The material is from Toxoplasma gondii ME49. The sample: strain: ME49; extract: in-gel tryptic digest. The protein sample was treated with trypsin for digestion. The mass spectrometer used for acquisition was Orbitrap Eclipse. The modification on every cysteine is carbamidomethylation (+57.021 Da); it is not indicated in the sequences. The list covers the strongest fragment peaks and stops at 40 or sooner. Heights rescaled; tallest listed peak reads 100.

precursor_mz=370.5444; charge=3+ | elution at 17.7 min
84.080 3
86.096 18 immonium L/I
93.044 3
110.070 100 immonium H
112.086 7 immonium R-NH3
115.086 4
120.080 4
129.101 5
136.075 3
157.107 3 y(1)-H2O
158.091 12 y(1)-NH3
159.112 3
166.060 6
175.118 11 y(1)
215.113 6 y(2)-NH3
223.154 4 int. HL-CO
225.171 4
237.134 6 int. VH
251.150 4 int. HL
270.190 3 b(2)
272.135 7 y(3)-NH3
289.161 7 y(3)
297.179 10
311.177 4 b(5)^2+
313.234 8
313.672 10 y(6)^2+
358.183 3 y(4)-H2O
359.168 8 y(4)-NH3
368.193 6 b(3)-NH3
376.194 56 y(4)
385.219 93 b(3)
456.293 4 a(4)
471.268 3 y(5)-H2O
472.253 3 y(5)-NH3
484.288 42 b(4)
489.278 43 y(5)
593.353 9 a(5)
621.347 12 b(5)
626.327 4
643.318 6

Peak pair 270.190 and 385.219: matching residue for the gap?
The difference is 115.029, which corresponds to aspartate (D), residue mass 115.027.

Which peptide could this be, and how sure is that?
RLDVHLSGGR
Certainty: almost certain
Next best: -